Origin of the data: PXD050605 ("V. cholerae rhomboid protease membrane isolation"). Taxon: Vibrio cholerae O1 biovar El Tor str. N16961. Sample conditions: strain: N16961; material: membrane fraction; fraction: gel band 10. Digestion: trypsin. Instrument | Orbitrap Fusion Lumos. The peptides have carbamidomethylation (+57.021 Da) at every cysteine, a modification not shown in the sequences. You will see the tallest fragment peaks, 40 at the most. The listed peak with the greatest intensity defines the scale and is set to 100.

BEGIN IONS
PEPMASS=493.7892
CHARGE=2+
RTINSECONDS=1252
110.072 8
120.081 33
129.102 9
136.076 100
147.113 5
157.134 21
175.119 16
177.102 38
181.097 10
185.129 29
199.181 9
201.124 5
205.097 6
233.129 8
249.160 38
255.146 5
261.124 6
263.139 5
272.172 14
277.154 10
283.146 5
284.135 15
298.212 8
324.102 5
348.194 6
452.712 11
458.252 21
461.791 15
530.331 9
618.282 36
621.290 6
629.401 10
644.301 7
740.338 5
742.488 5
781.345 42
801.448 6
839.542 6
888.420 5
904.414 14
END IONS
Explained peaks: 175.12 [y1] | 181.10 [b2-CH4SO] | 461.79 [prec-CH4SO^2] | 530.33 [y4] | 629.40 [y5] | 742.49 [y6] | 839.54 [y7]
Ranked matches: {"M(ox)PLVEIIR": 0.90}
Theoretical neutral mass: 985.5630 Da
Error: +0.8 ppm
Intensity explained: 11%
Bonds covered: 5 of 7
Source protein: Fatty acid oxidation complex subunit alpha (fadB, Q9KNI1)
Order taken from the database: E5-I7